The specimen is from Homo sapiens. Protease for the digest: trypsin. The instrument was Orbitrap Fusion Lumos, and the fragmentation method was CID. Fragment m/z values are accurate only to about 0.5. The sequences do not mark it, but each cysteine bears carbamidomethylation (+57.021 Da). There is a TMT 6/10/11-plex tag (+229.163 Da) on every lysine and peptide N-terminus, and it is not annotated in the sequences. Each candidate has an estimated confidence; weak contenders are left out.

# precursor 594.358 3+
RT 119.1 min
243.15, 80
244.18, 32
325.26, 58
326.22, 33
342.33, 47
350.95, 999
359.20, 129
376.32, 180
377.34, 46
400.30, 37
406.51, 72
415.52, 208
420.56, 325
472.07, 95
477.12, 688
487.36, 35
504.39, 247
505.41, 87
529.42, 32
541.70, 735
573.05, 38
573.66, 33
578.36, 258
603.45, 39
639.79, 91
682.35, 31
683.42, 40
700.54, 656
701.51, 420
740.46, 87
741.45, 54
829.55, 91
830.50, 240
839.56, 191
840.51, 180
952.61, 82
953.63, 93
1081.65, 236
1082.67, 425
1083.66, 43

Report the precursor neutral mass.
Subtract 1.00728 from the m/z and multiply the result by 3: 1780.052 Da.

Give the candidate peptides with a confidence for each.
* GLPAGDVLEPVQK, 0.99

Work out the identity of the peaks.
350.95 (y4 2+); 359.20 (y1-NH3); 376.32 (y1); 377.34 (y1 isotope); 400.30 (b2); 415.52 (y5 2+); 420.56 (b7 2+); 472.07 (y6 2+); 477.12 (b8 2+); 487.36 (y2-NH3); 504.39 (y2); 505.41 (y2 isotope); 541.70 (b9 2+); 603.45 (y3); 639.79 (b11 2+); 700.54 (y4); 740.46 (b6); 741.45 (b6 isotope); 829.55 (y5); 839.56 (b7); 952.61 (b8); 1081.65 (b9)

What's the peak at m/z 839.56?
That's b7 at m/z 839.56, in other words the first 7 residues (GLPAGDV), charge 1+.

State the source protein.
Polypeptide N-acetylgalactosaminyltransferase 1 (GALNT1, Q10472), residues 41 to 53.

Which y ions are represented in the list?
y1, y2, y3, y4, y5 and y6.